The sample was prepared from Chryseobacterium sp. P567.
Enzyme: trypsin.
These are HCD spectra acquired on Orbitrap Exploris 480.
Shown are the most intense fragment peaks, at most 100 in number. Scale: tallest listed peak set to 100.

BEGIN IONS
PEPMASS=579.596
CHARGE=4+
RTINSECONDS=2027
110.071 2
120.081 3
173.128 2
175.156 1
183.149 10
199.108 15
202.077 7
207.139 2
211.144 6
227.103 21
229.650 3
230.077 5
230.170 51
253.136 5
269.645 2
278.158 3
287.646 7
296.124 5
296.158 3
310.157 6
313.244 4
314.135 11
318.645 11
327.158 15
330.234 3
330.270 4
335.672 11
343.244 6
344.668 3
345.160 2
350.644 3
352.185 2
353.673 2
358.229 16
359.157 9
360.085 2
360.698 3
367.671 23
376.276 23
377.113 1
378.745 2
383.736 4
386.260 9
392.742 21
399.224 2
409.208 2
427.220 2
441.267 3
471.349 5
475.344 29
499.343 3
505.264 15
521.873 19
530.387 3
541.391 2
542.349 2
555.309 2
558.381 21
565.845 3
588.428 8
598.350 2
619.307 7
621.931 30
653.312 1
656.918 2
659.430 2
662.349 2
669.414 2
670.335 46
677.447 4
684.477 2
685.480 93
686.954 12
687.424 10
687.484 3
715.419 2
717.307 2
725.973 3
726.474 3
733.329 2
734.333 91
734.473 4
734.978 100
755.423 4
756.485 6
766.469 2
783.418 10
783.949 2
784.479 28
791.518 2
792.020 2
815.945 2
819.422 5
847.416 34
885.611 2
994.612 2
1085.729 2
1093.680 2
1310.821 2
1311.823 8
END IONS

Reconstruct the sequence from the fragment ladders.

Taking the precursor at m/z 579.596 with its charge of 4+, we get a neutral mass of 2314.355 Da.

y ions in order from the C-terminus, measured from water plus a proton (19.018):
y1 376.276: +357.258 = K(+229.16)
y2 475.344: +99.068 = V
y3 588.428: +113.084 = L/I
y4 685.480: +97.052 = P
From the final y ion to the full peptide (MH+): 1629.88 = a gap, left open

b-ion ladder, read starting at the N-terminus, from a single proton (1.007):
b1 358.229: +357.222 = Q with the terminal +229.16
b2 505.264: +147.035 = M(+15.99)
b3 619.307: +114.043 = N
b4 734.333: +115.026 = D
b5 847.416: +113.083 = L/I

The complement of y 685.480 lies 783.47 from b 847.416: a gap, left open

What the steps support is [TMT6plex]-QM[Oxidation]NDL[783.47 Da]PLVK[TMT6plex]; they leave the rest open. I and L are not distinguished.

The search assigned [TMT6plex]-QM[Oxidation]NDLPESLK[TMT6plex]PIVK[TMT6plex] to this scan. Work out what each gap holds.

783.47: PESLK[TMT6plex], 783.469 by calculation
Calculated mass 2314.354 Da; observed 2314.355 Da.

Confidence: very high
What each peak is: int(LP-CO) at 183.149 | int(PE-CO) at 199.108 | int(LP) at 211.144 | int(PE) at 227.103 | int(ND) at 230.077 | intact tag at 230.170 | int(PES-H2O) at 296.124 | int(PES) at 314.135 | a1 at 330.234 | y4^2 at 343.244 | b1 at 358.229 | y1 at 376.276 | int(M[Oxidation]ND) at 377.113 | int(LPES) at 427.220 | b2-CH4SO at 441.267 | int(LK[TMT6plex]) at 471.349 | y2 at 475.344 | b2 at 505.264 | y5^2 at 521.873 | b3-CH4SO at 555.309 | int(SLK[TMT6plex]) at 558.381 | y3 at 588.428 | b3 at 619.307 | y7^2 at 621.931 | b4-CH4SO at 670.335 | y8-H2O^2 at 677.447 | y4 at 685.480 | int(ESLK[TMT6plex]) at 687.424 | b4-NH3 at 717.307 | y9-H2O^2 at 725.973 | y9-H2O^2 iso1 at 726.474 | b4 at 734.333 | y9^2 at 734.978 | b5-CH4SO at 783.418 | int(PESLK[TMT6plex]) at 784.479 | y10^2 at 791.518 | y10^2 iso1 at 792.020 | b10^2 at 815.945 | a5 at 819.422 | b5 at 847.416